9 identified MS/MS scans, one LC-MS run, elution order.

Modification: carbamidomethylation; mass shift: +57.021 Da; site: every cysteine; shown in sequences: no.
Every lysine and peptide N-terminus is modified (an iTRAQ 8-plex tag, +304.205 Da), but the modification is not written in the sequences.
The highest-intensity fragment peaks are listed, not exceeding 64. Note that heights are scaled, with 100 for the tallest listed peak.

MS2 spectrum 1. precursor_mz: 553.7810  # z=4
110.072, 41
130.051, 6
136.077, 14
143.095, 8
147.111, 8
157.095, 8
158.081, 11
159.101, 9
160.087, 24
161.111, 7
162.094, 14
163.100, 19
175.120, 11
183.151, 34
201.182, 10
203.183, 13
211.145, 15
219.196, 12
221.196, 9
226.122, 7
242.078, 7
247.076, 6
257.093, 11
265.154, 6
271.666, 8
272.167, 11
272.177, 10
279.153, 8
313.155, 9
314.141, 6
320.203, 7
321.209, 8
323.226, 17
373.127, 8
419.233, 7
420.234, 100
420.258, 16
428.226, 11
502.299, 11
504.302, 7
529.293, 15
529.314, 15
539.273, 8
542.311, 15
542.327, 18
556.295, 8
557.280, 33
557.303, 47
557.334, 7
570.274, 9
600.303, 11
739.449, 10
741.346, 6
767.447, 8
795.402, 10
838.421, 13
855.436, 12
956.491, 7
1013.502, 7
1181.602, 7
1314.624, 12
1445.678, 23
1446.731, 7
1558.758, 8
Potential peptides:
- DHPLMDGSVTPTDNRPR, 99%
Labelled peaks:
b1 420.234
b2 557.303
Imm-H 110.072
y13 1445.678
a2 529.314
internal PL 211.145
y4 542.311
y7-NH3 838.421
y7 855.436
y12 1314.624
y7++ 428.226
y2 272.167
y1 175.120
y11++ 600.303
b8-H2O++ 570.274
b2++ 279.153
b4 767.447
y4++ 271.666
y14 1558.758
y8 956.491
y11-H2O 1181.602
b6 1013.502
internal MD 247.076

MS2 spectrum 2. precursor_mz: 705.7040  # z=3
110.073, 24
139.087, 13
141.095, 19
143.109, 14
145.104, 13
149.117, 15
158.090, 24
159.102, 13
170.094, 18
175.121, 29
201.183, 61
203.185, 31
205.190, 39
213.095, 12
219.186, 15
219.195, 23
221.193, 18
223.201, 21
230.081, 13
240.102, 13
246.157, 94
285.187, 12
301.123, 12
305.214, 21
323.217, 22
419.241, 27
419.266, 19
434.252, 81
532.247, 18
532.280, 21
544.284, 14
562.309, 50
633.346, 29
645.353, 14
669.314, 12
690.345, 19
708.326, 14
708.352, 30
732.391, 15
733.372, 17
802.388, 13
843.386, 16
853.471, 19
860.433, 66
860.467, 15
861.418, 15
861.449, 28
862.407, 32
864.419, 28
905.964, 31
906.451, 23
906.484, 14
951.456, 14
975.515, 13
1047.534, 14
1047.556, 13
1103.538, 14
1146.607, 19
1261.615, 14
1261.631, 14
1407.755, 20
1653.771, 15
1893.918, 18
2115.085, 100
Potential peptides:
- NSSDKDQSLGNWR, 90%
Labelled peaks:
y7 860.433
b5-NH3++ 562.309
b4 708.352
y1 175.121
y1-NH3 158.090
intact tag 305.214
y9 1407.755
b1 419.266
b4-H2O 690.345
y6 732.391
y5 645.353

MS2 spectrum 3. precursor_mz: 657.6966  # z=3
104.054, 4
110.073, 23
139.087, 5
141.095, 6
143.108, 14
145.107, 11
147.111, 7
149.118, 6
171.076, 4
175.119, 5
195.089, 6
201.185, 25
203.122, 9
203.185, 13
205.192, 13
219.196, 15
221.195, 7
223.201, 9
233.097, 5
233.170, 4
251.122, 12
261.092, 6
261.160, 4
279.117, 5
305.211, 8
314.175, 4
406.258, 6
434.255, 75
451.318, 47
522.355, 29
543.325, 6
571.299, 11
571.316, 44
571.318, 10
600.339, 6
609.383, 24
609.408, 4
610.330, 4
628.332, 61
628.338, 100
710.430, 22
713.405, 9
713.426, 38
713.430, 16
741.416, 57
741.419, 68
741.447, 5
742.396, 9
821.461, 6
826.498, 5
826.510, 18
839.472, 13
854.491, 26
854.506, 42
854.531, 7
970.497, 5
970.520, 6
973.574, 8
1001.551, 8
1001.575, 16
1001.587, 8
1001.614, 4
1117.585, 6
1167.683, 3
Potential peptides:
- EHGLIFMETSAK, 99%
Labelled peaks:
b3 628.338
b1 434.255
b4 741.419
y1 451.318
b2 571.316
b5 854.506
a4 713.426
y2 522.355
y3 609.383
Imm-H 110.073
y4 710.430
a5 826.510
b6 1001.575
y5 839.472
internal FM-CO 251.122
intact tag 305.211
a6 973.574
internal HG 195.089
a3 600.339
y5-H2O 821.461
y6 970.520
internal ME 261.092
a2 543.325
a1 406.258
y7 1117.585
internal FM 279.117
internal ME-CO 233.097
Imm-M 104.054
b3-H2O 610.330
internal IF 261.160

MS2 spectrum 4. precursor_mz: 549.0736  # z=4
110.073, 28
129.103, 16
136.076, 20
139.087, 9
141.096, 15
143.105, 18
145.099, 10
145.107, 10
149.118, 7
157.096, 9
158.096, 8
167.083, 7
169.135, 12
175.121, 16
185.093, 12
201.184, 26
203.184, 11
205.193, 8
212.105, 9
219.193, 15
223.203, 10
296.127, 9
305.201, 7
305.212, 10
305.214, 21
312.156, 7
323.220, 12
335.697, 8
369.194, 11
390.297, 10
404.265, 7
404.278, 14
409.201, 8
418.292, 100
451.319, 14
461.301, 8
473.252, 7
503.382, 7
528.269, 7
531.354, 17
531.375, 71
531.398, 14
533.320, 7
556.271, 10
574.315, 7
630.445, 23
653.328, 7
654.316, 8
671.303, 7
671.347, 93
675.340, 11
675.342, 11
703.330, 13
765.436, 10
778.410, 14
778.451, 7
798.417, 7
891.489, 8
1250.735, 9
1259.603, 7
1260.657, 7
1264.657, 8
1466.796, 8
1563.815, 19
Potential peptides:
- LIVPSEFKPTSPNR, 99%
Labelled peaks:
b1 418.292
y6 671.347
b2 531.375
b3 630.445
y11 1563.815
y1 175.121
internal PS 185.093
y3-NH3 369.194
a1 390.297
intact tag 305.212
internal PS-CO 157.096
internal PN 212.105
y8 1250.735
y10 1466.796
y6-NH3 654.316
y4 473.252
a2 503.382
y6-H2O 653.328
internal PS-H2O 167.083

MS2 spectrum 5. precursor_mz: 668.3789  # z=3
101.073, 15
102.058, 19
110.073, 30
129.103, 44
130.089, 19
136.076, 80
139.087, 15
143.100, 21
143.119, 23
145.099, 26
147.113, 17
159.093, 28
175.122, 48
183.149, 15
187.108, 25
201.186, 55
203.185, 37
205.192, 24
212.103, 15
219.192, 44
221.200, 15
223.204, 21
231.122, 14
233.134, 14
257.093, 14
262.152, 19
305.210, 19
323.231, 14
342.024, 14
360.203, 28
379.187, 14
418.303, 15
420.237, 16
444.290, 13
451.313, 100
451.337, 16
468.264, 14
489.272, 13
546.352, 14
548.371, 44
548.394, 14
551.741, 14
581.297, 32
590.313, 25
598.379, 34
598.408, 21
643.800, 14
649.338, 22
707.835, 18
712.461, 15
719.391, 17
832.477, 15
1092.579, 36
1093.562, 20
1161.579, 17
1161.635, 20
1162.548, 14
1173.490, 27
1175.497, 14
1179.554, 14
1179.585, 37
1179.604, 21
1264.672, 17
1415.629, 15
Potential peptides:
- REEIMESILFK, 90%
Labelled peaks:
y1 451.313
b6 1092.579
y2 598.379
b7-H2O++ 581.297
b3++ 360.203
b7++ 590.313
b7 1179.604
intact tag 305.210
b3 719.391
b7-H2O 1161.579
b4 832.477
b7-NH3 1162.548

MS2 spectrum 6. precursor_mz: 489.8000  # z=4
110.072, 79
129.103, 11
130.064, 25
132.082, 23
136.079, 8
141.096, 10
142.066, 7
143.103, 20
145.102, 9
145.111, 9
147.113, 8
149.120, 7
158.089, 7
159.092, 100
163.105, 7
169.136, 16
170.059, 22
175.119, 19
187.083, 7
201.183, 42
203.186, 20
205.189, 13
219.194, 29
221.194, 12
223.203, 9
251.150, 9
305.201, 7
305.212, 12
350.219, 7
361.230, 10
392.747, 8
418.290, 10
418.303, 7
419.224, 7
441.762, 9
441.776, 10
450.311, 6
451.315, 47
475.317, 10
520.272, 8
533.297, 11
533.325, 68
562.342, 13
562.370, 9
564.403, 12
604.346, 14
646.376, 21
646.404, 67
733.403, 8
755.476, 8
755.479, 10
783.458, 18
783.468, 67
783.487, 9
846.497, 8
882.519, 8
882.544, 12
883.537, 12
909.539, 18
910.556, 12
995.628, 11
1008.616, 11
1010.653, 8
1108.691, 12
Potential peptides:
- LDLHVIPVWQK, 99%
Labelled peaks:
Imm-W 159.092
Imm-H 110.072
b2 533.325
b4 783.468
b3 646.404
y1 451.315
y2-NH3 562.342
b5 882.544
intact tag 305.212
b6 995.628
b1 418.290
b5++ 441.776
internal LH 251.150
a4 755.476
internal LHV 350.219

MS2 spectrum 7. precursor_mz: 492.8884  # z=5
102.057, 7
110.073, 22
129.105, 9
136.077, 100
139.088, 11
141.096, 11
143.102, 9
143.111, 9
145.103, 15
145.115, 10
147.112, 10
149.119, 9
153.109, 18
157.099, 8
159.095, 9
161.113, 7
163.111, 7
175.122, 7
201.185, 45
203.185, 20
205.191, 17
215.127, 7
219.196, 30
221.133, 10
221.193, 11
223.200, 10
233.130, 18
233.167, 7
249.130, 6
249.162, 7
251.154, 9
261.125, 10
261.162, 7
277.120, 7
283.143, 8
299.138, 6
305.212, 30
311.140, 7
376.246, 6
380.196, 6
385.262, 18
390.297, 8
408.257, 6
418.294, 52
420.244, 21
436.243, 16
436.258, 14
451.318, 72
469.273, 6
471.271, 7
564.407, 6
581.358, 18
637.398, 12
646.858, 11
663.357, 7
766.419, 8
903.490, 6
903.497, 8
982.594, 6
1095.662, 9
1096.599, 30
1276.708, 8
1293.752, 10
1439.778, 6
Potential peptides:
- DEKDLTFYYLIK, 90%
Labelled peaks:
Imm-Y 136.077
y1 451.318
intact tag 305.212
b4 1096.599
b1 420.244
b6-H2O++ 646.858
Imm-E 102.057
b7-H2O 1439.778
y2 564.407

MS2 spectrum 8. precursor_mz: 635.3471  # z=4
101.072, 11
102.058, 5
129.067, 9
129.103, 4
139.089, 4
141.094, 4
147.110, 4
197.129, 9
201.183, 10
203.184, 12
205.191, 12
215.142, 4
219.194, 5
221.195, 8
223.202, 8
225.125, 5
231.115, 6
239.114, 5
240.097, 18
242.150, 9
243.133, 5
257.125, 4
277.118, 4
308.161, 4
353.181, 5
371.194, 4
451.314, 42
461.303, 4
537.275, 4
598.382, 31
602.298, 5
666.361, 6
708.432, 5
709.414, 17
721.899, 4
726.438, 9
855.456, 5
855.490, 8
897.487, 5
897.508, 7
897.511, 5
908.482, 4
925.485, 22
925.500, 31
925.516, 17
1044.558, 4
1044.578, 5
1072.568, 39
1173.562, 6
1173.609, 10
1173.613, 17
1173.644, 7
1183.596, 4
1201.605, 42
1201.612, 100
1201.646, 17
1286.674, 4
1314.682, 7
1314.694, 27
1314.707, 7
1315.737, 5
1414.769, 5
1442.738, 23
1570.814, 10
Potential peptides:
- RFSTEFELQQLEQFK, 99%
Labelled peaks:
b7 1201.612
y1 451.314
b6 1072.568
b5 925.500
y2 598.382
b8 1314.694
b9 1442.738
a7 1173.613
y3-NH3 709.414
b10 1570.814
y3 726.438
internal LQ 242.150
y4 855.490
a5 897.508
a6 1044.578
internal EL 243.133
y3-H2O 708.432
b5-NH3 908.482
internal QQ 257.125
b14++ 1044.558
internal EF 277.118
b7-H2O 1183.596

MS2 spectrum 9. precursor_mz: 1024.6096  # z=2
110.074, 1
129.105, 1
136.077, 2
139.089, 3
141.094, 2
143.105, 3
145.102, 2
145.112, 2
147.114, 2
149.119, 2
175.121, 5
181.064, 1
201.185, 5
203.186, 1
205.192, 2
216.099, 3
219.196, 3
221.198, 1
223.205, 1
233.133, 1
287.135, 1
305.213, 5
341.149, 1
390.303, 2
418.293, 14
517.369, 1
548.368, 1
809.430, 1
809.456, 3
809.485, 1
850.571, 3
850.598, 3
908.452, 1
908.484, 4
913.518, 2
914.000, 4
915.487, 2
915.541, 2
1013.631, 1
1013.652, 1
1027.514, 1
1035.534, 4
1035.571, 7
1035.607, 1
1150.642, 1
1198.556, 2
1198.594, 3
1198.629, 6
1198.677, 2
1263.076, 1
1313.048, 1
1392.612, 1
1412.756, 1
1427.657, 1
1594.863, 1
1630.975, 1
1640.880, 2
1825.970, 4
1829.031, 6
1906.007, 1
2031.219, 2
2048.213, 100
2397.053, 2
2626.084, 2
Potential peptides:
- IKYPENFFLLR, 98%
Labelled peaks:
precursor 2048.213
b1 418.293
y8 1035.571
y9 1198.629
y1 175.121
intact tag 305.213
y6 809.456
b2 850.598
a1 390.303
Imm-Y 136.077
b3 1013.652

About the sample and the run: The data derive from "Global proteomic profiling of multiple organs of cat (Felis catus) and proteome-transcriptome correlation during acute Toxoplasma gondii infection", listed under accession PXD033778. The sample derives from Felis catus. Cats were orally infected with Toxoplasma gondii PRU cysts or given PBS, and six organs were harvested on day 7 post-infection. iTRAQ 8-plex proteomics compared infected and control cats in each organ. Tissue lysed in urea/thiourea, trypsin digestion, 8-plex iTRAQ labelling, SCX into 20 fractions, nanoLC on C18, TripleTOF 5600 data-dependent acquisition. Protein digestion was performed with trypsin. Recorded on TripleTOF 5600.